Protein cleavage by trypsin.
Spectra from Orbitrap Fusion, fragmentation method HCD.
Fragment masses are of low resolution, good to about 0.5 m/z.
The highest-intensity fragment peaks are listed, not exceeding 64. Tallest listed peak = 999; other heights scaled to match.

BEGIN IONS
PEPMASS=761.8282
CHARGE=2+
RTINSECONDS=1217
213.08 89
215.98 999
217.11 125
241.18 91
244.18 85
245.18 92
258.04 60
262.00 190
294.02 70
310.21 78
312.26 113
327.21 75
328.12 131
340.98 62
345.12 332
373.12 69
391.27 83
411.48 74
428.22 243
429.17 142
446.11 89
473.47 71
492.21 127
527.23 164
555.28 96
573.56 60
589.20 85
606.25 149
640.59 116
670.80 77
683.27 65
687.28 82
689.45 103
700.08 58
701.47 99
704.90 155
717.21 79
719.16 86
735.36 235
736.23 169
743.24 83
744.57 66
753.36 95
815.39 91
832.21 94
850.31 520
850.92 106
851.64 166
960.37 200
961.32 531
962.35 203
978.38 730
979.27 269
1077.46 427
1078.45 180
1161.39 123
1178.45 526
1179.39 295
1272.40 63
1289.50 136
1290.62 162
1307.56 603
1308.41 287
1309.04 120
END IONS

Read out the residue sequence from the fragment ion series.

The precursor at m/z 761.8282 with charge 2+ has a neutral mass of 1521.642 Da.

y ladder, read from the C-terminal end, beginning with water plus a proton (19.018):
y2 262.00: +242.98 = a mass that would fit D + K/Q, or E + N, or G + W, or R + S
y3 391.27: +129.27 = E
y4 492.21: +100.94 = T
y5 606.25: +114.04 = N
y6 735.36: +129.11 = E
y7 850.31: +114.95 = D
y8 978.38: +128.07 = K/Q
y9 1077.46: +99.08 = V
y10 1178.45: +100.99 = T
y11 1307.56: +129.11 = E
How far from the last y ion to MH+? 215.09 = a mass that would fit K/Q + S, or N + T

b series, N-terminal end first, starting from the mass of a proton (1.007):
b2 215.98: +214.97 = a mass that would fit K/Q + S, or N + T
b3 345.12: +129.14 = E
b4 446.11: +100.99 = T

From these steps alone: [214.97]ETV(K/Q)DENTE[242.98].

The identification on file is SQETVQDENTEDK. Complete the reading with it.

214.97 = SQ (calculated 215.091)
242.98 = DK (calculated 243.122)
Calculated mass 1521.643 Da; observed 1521.642 Da.

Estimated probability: 99%
Labelled peaks: 262.00: y2, 391.27: y3, 492.21: y4, 606.25: y5, 735.36: y6, 850.31: y7, 978.38: y8, 1077.46: y9, 1178.45: y10, 1307.56: y11, 215.98: b2, 345.12: b3, 446.11: b4, 244.18: y2-H2O, 245.18: y2-NH3, 373.12: y3-H2O, 589.20: y5-NH3, 717.21: y6-H2O, 960.37: y8-H2O, 961.32: y8-NH3, 1289.50: y11-H2O, 327.21: b3-H2O, 328.12: b3-NH3, 428.22: b4-H2O, 527.23: b5-H2O, 962.35: y8-NH3 iso1, 979.27: y8 iso1, 1078.45: y9 iso1, 1179.39: y10 iso1, 1308.41: y11 iso1